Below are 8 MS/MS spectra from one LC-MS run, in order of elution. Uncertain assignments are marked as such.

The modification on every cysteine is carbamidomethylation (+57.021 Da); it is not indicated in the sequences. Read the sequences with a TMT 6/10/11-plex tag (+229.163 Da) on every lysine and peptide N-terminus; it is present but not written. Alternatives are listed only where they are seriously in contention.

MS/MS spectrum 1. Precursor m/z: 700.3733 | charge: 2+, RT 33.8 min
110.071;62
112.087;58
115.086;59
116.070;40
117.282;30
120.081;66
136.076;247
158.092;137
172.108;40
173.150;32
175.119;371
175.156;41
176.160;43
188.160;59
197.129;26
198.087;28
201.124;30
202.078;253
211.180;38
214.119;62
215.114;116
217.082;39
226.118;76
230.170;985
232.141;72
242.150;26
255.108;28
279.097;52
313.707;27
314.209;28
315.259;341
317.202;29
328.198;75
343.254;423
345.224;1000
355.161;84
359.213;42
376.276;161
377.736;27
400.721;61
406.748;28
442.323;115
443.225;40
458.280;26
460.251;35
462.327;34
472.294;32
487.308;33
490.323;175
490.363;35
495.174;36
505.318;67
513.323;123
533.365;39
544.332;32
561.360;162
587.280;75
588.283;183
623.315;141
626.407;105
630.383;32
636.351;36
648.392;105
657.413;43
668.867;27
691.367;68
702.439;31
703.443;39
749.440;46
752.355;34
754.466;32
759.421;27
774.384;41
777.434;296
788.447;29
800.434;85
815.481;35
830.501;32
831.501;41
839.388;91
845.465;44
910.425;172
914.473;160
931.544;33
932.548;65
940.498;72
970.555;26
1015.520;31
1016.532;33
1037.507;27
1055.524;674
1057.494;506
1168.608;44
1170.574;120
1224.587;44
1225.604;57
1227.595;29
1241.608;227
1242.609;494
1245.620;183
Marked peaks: 175.119: y1 | 232.141: y2 | 345.224: y3 | 460.251: y4 | 623.315: y5 | 752.355: y6 | 839.388: y7 | 910.425: y8 | 1057.494: y9 | 343.254: b1 | 490.323: b2 | 561.360: b3 | 648.392: b4 | 777.434: b5 | 940.498: b6 | 1055.524: b7 | 1168.608: b8 | 158.092: y1-NH3 | 215.114: y2-NH3 | 328.198: y3-NH3 | 443.225: y4-NH3 | 630.383: b4-H2O | 759.421: b5-H2O | 1037.507: b7-H2O | 315.259: a1 | 462.327: a2 | 533.365: a3 | 749.440: a5 | 691.367: prec-H2O^2+ | 217.082: internal SE | 279.097: internal YD | 495.174: internal SEYD | 112.087: immonium R-NH3 | 120.081: immonium F | 136.076: immonium Y | 230.170: whole tag
Proposed peptide: IFASEYDLGR, confident

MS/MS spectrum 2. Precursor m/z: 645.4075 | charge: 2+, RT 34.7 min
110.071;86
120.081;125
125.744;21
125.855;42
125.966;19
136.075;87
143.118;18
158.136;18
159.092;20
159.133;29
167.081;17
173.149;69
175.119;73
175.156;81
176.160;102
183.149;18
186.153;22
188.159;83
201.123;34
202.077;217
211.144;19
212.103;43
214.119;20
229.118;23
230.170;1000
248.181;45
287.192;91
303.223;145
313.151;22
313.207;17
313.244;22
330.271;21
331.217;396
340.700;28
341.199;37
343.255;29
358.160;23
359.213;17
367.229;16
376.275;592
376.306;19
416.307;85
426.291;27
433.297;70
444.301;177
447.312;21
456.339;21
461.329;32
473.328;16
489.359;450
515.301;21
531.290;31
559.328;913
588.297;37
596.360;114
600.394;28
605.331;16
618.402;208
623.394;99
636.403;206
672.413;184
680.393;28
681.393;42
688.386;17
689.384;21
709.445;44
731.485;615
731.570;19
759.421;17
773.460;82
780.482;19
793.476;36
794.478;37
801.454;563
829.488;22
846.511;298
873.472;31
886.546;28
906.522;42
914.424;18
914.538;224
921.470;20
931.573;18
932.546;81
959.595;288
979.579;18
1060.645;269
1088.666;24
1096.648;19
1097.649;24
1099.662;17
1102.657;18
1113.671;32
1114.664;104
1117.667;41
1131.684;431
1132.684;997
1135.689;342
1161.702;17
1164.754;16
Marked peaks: 376.275: y1 | 489.359: y2 | 618.402: y3 | 731.485: y4 | 846.511: y5 | 959.595: y6 | 331.217: b1 | 444.301: b2 | 559.328: b3 | 672.413: b4 | 801.454: b5 | 914.538: b6 | 600.394: y3-H2O | 829.488: y5-NH3 | 426.291: b2-H2O | 303.223: a1 | 416.307: a2 | 773.460: a5 | 886.546: a6 | 636.403: prec-H2O^2+ | 201.123: internal ID-CO | 229.118: internal ID | 358.160: internal DLE | 230.170: whole tag
Proposed peptide: TIDLELK, probable

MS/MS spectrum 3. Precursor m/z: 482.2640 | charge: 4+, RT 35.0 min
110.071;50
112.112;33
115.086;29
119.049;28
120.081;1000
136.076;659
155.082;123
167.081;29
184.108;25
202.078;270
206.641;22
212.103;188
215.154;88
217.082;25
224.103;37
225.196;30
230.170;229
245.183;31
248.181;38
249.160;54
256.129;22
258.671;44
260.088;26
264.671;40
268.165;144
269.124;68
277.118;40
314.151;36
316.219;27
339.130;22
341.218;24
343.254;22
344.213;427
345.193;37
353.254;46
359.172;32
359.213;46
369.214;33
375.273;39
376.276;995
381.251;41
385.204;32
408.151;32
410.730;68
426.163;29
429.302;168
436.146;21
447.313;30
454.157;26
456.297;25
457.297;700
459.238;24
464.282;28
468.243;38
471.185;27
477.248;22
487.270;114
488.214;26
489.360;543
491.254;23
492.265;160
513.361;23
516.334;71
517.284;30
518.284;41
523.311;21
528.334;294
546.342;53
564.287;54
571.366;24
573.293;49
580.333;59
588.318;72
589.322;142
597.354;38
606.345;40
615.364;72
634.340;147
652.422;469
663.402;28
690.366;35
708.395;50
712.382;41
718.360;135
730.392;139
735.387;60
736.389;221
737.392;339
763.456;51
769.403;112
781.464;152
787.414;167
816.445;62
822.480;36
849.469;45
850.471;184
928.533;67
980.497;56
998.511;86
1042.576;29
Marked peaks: 376.276: y1 | 489.360: y2 | 245.183: y2^2+ | 652.422: y3 | 781.464: y4 | 928.533: y5 | 1042.576: y6 | 344.213: b1 | 457.297: b2 | 528.334: b3 | 615.364: b4 | 730.392: b5 | 787.414: b6 | 998.511: b8 | 763.456: y4-H2O | 597.354: b4-H2O | 712.382: b5-H2O | 769.403: b6-H2O | 980.497: b8-H2O | 316.219: a1 | 429.302: a2 | 155.082: internal GP | 184.108: internal PN-CO | 212.103: internal PN | 260.088: internal SDG | 269.124: internal GPN | 277.118: internal FE | 359.172: internal PNF | 488.214: internal PNFE | 120.081: immonium F | 136.076: immonium Y | 230.170: whole tag
Proposed peptide: NIASDGPNFEYLK, confident

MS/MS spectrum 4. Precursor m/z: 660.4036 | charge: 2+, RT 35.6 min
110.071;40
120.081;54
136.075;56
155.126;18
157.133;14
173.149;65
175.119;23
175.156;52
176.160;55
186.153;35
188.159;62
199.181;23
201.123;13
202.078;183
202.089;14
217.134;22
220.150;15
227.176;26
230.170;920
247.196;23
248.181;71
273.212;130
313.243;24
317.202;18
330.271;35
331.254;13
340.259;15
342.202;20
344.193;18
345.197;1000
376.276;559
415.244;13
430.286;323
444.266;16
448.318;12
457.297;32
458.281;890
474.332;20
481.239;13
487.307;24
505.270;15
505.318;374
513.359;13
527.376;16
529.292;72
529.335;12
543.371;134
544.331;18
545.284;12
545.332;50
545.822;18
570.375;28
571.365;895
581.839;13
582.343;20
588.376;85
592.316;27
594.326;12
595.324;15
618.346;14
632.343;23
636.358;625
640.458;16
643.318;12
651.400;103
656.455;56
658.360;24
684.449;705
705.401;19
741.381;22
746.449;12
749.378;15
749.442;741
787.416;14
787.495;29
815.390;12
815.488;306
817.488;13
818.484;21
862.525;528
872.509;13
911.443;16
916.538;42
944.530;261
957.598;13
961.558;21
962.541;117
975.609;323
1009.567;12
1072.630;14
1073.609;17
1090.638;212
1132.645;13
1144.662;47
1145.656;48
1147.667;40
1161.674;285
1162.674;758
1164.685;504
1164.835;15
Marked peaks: 376.276: y1 | 505.318: y2 | 636.358: y3 | 749.442: y4 | 862.525: y5 | 975.609: y6 | 345.197: b1 | 458.281: b2 | 571.365: b3 | 684.449: b4 | 815.488: b5 | 944.530: b6 | 487.307: y2-H2O | 618.346: y3-H2O | 957.598: y6-H2O | 317.202: a1 | 430.286: a2 | 543.371: a3 | 656.455: a4 | 787.495: a5 | 916.538: a6 | 651.400: prec-H2O^2+ | 199.181: internal II-CO | 227.176: internal II | 340.259: internal IIL | 230.170: whole tag
Proposed peptide: DIILMEK, probable

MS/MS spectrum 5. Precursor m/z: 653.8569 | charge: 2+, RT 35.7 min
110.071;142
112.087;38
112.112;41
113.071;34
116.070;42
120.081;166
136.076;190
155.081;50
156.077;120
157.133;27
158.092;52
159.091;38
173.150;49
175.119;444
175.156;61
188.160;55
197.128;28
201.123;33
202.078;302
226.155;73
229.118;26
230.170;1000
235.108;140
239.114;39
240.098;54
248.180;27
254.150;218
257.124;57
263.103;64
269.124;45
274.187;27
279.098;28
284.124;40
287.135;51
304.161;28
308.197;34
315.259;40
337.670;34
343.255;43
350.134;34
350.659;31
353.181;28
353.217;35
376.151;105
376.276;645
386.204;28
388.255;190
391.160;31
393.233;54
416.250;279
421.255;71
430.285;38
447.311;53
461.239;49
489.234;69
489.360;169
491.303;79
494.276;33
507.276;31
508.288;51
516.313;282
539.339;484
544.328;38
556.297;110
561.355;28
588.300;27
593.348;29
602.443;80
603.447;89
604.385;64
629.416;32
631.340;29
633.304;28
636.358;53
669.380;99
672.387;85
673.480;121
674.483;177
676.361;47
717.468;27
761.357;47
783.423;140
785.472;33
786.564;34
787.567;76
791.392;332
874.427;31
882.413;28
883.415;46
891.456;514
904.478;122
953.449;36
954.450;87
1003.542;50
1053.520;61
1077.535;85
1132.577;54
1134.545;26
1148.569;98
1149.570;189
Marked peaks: 175.119: y1 | 304.161: y2 | 516.313: y4 | 631.340: y5 | 891.456: y7 | 416.250: b1 | 676.361: b3 | 791.392: b4 | 904.478: b5 | 1003.542: b6 | 1132.577: b7 | 158.092: y1-NH3 | 287.135: y2-NH3 | 386.204: y3-NH3 | 874.427: y7-NH3 | 388.255: a1 | 376.151: internal PYD | 489.234: internal PYDI | 588.300: internal PYDIV | 112.087: immonium R-NH3 | 136.076: immonium Y | 159.091: immonium W | 230.170: whole tag
Proposed peptide: WPYDIVER, likely

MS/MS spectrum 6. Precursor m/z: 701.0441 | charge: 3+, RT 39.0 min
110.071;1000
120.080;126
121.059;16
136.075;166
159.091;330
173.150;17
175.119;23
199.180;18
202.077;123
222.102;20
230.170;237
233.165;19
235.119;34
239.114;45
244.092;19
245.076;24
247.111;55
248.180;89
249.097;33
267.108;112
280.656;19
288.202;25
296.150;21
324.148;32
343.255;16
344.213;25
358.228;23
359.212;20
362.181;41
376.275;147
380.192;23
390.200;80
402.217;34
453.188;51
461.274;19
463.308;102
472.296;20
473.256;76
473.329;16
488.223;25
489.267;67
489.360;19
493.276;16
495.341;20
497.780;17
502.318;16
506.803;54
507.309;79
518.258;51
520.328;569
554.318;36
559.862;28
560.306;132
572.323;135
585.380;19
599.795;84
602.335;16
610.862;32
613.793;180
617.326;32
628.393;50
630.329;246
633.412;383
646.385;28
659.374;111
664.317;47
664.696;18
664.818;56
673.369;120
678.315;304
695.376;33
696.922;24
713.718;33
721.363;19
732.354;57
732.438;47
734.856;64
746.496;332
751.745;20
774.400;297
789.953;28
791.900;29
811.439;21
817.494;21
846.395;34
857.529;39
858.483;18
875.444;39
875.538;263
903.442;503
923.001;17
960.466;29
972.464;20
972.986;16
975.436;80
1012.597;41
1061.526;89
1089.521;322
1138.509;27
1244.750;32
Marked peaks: 376.275: y1 | 463.308: y2 | 520.328: y3 | 633.412: y4 | 746.496: y5 | 875.538: y6 | 1012.597: y7 | 506.803: y7^2+ | 390.200: b1 | 489.267: b2 | 560.306: b3 | 659.374: b4 | 774.400: b5 | 903.442: b6 | 1089.521: b7 | 613.793: b8^2+ | 678.315: b9^2+ | 734.856: b10^2+ | 502.318: y3-H2O | 857.529: y6-H2O | 461.274: a2 | 875.444: a6 | 1061.526: a7 | 239.114: internal HE-CO | 245.076: internal DE | 249.097: internal HE-H2O | 267.108: internal HE | 362.181: internal HEL-H2O | 380.192: internal HEL | 453.188: internal EWH | 493.276: internal HELL | 110.071: immonium H | 159.091: immonium W | 230.170: whole tag
Proposed peptide: CVAVDEWHELLGSK, confident

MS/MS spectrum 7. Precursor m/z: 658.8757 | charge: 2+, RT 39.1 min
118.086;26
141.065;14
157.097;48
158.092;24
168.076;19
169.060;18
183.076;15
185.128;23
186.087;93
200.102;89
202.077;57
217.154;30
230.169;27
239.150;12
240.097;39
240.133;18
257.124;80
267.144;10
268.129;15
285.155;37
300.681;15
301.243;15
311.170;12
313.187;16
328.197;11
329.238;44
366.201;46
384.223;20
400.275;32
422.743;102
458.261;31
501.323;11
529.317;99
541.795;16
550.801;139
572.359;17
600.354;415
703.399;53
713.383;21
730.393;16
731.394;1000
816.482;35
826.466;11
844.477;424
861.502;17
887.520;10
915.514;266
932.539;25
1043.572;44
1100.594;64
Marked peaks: 118.086: y1 | 217.154: y2 | 329.238: b1 | 400.275: b2 | 529.317: b3 | 600.354: b4 | 731.394: b5 | 844.477: b6 | 915.514: b7 | 1043.572: b8 | 1100.594: b9 | 384.223: y4-H2O | 713.383: b5-H2O | 826.466: b6-H2O | 301.243: a1 | 501.323: a3 | 572.359: a4 | 703.399: a5 | 816.482: a6 | 887.520: a7 | 157.097: internal GV | 158.092: internal QG-CO | 185.128: internal LA | 186.087: internal QG | 200.102: internal AQ | 257.124: internal AQG | 285.155: internal QGV | 313.187: internal LAQ | 230.169: whole tag
Proposed peptide: VAEAMLAQGVV, confident

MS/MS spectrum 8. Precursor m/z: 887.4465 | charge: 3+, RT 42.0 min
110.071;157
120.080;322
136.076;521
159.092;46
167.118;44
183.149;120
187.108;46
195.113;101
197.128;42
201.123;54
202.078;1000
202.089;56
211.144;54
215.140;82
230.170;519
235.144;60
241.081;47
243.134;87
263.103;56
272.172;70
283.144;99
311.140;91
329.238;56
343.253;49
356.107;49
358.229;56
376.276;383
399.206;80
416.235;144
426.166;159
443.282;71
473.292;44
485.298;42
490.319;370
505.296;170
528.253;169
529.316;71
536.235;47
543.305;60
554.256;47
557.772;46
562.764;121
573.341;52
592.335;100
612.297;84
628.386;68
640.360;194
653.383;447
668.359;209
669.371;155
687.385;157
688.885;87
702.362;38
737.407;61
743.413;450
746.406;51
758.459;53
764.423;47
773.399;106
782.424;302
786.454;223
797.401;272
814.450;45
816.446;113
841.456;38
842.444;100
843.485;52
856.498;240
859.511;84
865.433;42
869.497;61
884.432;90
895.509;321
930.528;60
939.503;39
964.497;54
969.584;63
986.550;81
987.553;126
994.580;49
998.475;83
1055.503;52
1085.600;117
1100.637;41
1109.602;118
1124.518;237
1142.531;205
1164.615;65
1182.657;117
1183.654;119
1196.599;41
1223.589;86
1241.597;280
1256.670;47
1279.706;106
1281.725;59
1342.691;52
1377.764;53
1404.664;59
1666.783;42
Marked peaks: 376.276: y1 | 490.319: y2 | 653.383: y3 | 782.424: y4 | 895.509: y5 | 994.580: y6 | 1109.602: y7 | 1256.670: y8 | 505.296: b3 | 668.359: b4 | 797.401: b5 | 884.432: b6 | 998.475: b7 | 1055.503: b8 | 1142.531: b9 | 1241.597: b10 | 1404.664: b11 | 473.292: y2-NH3 | 1124.518: b9-H2O | 1223.589: b10-H2O | 426.166: internal YFD | 120.080: immonium F | 136.076: immonium Y | 230.170: whole tag
Proposed peptide: GFAYESNGSVYFDVLEYNK, confident

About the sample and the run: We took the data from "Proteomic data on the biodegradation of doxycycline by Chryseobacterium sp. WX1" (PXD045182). Taxon: Chryseobacterium sp. P567. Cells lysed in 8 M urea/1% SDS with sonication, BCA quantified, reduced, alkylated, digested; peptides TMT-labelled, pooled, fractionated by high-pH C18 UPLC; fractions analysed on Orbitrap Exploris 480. Sample conditions: strain: WX1; material: cells; time: 24 h; medium: doxycycline degradation medium. For digestion, trypsin was used. Mass spectrometer Orbitrap Exploris 480, fragmentation HCD.